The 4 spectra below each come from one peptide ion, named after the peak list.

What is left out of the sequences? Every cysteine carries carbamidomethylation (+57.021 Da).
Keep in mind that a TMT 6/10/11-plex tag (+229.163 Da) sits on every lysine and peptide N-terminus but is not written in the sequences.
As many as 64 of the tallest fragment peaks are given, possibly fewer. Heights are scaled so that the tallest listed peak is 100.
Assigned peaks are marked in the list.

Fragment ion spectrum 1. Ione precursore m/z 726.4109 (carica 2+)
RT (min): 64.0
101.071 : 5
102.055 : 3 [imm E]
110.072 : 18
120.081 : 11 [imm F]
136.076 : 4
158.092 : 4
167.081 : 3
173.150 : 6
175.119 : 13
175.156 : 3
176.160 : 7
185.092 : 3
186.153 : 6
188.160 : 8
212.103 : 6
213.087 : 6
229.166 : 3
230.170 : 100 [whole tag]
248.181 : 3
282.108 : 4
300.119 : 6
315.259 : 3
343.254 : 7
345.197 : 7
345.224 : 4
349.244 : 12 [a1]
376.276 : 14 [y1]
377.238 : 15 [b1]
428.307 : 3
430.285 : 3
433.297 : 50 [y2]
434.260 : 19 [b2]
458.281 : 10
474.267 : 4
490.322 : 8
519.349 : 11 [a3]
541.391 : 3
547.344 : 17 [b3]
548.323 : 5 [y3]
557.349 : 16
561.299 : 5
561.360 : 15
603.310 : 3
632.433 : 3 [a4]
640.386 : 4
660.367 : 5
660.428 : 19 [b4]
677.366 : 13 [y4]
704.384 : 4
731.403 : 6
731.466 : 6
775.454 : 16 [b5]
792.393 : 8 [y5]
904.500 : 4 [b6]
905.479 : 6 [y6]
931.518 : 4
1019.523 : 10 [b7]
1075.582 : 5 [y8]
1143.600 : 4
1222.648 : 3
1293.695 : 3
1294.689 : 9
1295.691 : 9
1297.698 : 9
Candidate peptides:
1. FGLLDEDGK, probability 0.99
Chemical formula: C60[13C]8H108N12[15N]2O20
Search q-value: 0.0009

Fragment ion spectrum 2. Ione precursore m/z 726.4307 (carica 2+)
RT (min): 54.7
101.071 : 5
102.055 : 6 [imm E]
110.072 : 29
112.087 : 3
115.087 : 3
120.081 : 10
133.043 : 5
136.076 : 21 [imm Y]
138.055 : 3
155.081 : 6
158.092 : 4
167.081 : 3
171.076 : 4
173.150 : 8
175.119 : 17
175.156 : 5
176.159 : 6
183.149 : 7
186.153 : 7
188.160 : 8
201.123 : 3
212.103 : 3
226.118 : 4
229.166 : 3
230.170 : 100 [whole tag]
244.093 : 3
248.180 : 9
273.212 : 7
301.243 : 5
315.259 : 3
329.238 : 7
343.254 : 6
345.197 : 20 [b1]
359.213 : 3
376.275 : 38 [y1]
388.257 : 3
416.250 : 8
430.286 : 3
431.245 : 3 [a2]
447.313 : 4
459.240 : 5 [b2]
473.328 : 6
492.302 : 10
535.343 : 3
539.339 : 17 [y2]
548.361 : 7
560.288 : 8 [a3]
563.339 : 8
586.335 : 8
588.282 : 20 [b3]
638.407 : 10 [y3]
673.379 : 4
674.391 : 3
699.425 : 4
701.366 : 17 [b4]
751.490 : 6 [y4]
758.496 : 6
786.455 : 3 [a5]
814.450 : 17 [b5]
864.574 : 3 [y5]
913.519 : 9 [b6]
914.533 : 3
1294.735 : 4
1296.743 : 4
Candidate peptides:
1. DNELLVYK, probability 0.99
Chemical formula: C61[13C]8H112N12[15N]2O19
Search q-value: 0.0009
Species: Homo sapiens

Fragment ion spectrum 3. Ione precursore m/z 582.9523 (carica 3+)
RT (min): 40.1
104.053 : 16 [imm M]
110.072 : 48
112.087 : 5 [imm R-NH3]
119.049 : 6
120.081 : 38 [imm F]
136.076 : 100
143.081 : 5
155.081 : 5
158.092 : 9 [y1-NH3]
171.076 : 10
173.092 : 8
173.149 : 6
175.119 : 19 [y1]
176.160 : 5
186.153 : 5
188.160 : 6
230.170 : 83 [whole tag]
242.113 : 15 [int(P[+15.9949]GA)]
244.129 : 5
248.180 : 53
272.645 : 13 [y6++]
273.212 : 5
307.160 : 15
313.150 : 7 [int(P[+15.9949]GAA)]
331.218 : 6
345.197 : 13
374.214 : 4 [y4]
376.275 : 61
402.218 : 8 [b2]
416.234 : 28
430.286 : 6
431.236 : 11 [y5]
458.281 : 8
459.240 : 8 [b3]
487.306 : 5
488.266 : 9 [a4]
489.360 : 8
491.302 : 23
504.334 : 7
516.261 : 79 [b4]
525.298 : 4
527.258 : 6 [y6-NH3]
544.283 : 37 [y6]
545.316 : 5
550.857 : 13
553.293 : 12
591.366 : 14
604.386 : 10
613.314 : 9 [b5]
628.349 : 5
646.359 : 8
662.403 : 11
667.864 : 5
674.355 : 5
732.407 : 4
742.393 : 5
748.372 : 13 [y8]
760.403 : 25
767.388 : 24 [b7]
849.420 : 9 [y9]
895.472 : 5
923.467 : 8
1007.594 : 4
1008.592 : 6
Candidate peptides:
1. GDGGPPGMTGFP[+15.9949]GAAGR, probability 0.99
Chemical formula: C71[13C]4H116N21[15N]O24S
Species: Homo sapiens

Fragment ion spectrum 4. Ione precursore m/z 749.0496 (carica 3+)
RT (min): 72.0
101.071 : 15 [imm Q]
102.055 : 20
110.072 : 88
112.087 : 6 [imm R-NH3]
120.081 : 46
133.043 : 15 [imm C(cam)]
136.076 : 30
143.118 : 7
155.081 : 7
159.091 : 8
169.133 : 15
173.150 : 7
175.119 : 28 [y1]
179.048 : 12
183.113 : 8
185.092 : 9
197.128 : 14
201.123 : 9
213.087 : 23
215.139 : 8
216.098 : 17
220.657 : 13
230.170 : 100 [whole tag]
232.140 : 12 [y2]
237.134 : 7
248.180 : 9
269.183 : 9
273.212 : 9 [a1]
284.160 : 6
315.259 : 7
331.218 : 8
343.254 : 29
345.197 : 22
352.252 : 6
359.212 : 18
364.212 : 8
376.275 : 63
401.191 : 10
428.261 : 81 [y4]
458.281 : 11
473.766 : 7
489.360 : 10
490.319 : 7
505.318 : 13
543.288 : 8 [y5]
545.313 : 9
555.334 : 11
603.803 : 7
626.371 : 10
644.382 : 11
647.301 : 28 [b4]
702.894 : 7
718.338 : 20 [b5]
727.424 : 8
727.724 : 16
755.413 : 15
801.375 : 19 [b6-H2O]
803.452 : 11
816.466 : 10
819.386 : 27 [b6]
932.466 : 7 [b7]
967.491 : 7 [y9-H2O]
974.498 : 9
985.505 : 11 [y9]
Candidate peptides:
1. ACADATLSQITNNIDPVGR, probability 0.90
Chemical formula: C90[13C]4H158N27[15N]O33S
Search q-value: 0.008
Species: Homo sapiens

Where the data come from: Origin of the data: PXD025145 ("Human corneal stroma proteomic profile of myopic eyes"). The material is from Homo sapiens. Cleaved with trypsin. Run on Q Exactive, fragmented with HCD.